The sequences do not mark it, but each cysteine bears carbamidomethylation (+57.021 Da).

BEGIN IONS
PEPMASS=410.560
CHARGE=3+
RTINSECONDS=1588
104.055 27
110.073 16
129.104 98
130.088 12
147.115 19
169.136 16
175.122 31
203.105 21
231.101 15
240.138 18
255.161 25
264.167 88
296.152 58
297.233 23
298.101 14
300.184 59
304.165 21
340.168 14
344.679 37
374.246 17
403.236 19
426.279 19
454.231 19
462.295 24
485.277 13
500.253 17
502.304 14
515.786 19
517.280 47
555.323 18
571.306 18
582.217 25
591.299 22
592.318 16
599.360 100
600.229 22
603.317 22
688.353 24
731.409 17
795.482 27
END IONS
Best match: AQEAVKDEAIR
Reliability: possible
Runners-up: n/a
Neutral mass: 1228.658 Da
Peak annotations: y1 = 175.122 | y9++ = 515.786 | y10-NH3++ = 571.306 | y5 = 603.317 | y6 = 731.409

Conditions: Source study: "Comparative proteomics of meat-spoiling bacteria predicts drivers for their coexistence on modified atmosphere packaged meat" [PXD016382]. Experimental condition: material: bacterial cells; medium: meat simulation medium; time: exponential growth phase. Peptides were generated by digestion with trypsin. Which instrument and fragmentation? Q Exactive HF-X and HCD.